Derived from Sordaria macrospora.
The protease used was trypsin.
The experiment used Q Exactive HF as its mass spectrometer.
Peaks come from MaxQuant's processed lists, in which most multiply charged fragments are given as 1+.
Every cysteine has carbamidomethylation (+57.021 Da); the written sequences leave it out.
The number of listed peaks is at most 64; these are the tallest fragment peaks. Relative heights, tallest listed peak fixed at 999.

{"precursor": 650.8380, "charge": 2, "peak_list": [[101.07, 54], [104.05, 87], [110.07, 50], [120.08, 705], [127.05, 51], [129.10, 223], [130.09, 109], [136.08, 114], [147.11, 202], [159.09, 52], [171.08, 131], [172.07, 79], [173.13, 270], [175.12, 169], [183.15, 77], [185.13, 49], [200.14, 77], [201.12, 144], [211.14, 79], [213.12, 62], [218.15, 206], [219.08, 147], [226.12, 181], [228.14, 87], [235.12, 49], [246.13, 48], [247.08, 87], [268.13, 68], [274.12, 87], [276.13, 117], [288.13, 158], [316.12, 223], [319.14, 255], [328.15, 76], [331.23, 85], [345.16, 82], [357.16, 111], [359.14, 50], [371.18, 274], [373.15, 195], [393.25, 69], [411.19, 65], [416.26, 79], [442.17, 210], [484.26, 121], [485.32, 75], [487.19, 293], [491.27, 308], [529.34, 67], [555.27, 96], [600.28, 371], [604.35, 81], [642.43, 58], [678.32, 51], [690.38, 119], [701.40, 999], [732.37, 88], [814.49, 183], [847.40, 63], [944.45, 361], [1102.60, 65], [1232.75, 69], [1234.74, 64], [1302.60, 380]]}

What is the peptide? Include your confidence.
[-17.0265]-QGFGNLPICIAK - firm

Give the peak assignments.
  101.07 Imm-Q
  120.08 Imm-F
  129.10 y1-H2O
  130.09 y1-NH3
  147.11 y1
  172.07 int GN
  183.15 int LP-CO
  185.13 int IA
  200.14 y2-H2O
  201.12 y2-NH3
  211.14 int LP
  218.15 y2
  228.14 int NL
  246.13 int IC-CO
  274.12 int IC
  288.13 a3
  319.14 int FGN
  331.23 y3
  345.16 a4
  371.18 int PIC
  373.15 b4
  484.26 int LPIC
  487.19 b5
  491.27 y4
  600.28 b6
  604.35 y5
  701.40 y6
  814.49 y7

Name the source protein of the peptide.
C-1-tetrahydrofolate synthase, cytoplasmic (SMACR_06300, A0A8S9A023), residues 1070 to 1081.

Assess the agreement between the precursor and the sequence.
Since the calculated m/z is 650.8395, the error works out to -2.4 ppm.